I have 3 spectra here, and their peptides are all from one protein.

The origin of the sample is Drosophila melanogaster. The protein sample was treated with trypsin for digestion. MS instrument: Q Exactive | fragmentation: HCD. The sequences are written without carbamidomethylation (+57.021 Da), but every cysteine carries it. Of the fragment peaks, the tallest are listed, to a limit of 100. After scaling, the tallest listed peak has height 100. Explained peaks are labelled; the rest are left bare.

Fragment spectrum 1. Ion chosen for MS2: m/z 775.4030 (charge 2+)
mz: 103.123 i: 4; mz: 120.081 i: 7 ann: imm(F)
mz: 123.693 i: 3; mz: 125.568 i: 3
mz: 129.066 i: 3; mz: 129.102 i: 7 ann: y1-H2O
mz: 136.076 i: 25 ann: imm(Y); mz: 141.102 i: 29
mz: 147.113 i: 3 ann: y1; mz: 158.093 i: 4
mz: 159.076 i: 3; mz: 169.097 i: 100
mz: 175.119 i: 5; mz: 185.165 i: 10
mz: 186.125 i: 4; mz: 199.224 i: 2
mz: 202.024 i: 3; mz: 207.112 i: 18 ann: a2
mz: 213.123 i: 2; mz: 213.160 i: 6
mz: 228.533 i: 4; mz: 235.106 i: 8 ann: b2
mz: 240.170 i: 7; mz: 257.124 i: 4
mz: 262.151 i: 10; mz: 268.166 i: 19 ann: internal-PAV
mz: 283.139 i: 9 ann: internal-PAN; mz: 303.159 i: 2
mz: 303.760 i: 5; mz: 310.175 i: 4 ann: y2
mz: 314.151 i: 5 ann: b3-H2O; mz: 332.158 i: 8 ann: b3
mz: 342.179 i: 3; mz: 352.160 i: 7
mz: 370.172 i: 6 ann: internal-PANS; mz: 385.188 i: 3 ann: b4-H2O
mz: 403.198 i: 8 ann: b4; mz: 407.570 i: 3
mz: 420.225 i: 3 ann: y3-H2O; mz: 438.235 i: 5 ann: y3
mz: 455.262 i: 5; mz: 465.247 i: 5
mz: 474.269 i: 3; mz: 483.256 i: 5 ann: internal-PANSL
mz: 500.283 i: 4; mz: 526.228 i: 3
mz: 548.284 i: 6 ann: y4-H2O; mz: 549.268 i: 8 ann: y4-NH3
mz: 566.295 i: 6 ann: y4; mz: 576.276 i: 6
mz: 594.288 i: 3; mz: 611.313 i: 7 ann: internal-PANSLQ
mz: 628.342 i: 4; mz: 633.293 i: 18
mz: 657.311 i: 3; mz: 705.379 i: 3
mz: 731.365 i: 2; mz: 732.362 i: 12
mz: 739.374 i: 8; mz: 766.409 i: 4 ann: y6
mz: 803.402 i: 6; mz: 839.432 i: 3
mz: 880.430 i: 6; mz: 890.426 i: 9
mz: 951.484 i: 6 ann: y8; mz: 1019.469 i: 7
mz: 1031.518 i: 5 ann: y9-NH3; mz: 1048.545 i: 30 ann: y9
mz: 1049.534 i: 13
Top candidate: SFPAVPANSLQQYK
Reliability: 99%
Other possibilities: none

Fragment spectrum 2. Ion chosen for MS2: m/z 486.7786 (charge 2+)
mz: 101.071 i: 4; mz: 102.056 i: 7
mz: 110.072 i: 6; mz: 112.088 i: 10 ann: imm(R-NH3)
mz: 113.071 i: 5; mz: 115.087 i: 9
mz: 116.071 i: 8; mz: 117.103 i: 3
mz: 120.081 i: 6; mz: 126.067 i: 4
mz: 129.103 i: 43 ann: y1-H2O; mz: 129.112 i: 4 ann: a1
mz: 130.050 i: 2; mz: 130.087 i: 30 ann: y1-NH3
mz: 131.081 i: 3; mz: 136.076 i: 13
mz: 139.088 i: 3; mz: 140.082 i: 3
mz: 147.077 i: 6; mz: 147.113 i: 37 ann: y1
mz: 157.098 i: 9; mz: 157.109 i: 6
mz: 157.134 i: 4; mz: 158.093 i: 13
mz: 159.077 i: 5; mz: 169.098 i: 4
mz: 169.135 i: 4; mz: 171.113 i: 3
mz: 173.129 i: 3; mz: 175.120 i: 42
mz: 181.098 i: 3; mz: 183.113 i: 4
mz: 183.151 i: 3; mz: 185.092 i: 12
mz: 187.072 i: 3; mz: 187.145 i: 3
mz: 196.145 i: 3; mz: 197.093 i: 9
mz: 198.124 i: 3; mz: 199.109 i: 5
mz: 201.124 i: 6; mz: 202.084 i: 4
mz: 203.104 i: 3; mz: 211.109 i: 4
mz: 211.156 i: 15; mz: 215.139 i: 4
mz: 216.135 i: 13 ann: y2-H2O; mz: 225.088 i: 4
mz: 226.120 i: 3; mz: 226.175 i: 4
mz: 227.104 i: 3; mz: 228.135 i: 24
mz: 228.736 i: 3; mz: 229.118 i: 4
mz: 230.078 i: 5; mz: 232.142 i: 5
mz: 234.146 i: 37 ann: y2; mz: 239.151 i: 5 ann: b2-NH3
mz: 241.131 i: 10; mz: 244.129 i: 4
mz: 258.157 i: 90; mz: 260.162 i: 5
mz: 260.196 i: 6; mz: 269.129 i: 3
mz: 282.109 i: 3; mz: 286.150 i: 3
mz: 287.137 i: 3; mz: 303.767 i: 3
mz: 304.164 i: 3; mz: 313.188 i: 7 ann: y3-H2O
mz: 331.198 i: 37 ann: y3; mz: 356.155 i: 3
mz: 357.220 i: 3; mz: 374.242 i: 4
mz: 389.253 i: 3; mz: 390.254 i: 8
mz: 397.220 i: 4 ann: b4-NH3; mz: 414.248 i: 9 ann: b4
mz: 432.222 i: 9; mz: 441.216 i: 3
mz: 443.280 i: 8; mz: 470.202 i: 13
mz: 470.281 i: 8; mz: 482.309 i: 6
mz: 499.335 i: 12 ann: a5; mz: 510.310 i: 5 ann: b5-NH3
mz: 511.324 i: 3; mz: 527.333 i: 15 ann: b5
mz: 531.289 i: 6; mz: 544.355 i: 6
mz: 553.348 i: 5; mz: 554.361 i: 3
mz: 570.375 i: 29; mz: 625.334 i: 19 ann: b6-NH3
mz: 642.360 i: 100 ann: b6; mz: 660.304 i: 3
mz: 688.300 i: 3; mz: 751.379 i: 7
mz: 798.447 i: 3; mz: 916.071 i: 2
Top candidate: RVTGLDPSK
Reliability: 99%
Other possibilities: none

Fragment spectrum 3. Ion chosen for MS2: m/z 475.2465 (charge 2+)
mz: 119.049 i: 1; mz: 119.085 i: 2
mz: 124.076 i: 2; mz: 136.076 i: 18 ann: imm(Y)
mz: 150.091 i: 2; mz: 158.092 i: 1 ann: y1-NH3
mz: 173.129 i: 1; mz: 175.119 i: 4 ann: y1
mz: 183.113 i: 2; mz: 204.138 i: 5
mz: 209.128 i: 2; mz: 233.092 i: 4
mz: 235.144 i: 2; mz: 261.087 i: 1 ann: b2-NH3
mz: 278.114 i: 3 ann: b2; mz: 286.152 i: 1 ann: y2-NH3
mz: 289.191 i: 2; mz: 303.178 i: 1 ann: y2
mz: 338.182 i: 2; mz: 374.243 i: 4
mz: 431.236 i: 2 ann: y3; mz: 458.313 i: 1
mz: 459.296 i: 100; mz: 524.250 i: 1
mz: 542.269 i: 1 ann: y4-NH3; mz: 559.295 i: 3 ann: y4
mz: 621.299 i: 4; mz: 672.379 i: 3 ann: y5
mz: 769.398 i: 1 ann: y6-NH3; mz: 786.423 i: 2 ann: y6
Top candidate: YNLQQQR
Reliability: 99%
Other possibilities: none

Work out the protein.
Vitellogenin-1 (Yp1, P02843).

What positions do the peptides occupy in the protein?
YNLQQQR (155-161), RVTGLDPSK (278-286), SFPAVPANSLQQYK (364-377).

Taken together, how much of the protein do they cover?
The coverage comes to 30 of 439 residues, or 7%.